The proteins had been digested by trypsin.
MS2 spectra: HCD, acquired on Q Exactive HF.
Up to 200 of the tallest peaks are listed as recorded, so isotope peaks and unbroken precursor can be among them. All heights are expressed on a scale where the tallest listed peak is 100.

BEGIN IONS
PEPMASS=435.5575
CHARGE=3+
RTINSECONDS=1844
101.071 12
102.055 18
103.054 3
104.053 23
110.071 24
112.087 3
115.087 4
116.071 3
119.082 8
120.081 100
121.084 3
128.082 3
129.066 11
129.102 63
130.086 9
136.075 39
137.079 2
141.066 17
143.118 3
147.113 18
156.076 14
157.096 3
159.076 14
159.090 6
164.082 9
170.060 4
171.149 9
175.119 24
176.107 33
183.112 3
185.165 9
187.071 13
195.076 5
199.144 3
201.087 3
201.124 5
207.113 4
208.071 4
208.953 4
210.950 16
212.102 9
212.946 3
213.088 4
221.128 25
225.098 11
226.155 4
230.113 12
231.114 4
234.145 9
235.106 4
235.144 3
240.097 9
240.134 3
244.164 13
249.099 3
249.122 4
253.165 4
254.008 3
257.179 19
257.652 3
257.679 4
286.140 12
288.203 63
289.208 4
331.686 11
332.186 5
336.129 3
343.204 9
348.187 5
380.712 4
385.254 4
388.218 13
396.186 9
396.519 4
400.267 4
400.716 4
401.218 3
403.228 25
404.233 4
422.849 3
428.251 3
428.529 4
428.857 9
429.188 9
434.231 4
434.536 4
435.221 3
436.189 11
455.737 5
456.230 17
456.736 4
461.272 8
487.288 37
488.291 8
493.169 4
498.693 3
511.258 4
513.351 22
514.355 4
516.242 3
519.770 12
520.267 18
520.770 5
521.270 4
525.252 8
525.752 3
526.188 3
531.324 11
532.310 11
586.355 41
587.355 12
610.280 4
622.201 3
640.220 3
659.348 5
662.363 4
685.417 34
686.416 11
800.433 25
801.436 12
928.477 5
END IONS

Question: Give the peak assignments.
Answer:
mz,ion
147.113,y1
244.164,y2
400.267,y3
513.351,y4
257.179,y4++
343.204,y6++
800.433,y7
400.716,y7++
928.477,y8
249.122,b2
129.102,y1-H2O
130.086,y1-NH3
226.155,y2-H2O
455.737,y8-H2O++
456.230,y8-NH3++
519.770,y9-H2O++
520.267,y9-NH3++
231.114,b2-H2O
221.128,a2
286.140,internal-GDL
101.071,Q immonium
112.087,R-NH3 immonium
120.081,F immonium
121.084,F immonium iso1
257.679,y4++ iso1
401.218,y7++ iso1
456.736,y8-NH3++ iso1
514.355,y4 iso1
520.770,y9-NH3++ iso1
521.270,y9-NH3++ iso2
801.436,y7 iso1

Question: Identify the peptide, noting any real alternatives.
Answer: {"FTQQDGDLRPK": 0.99}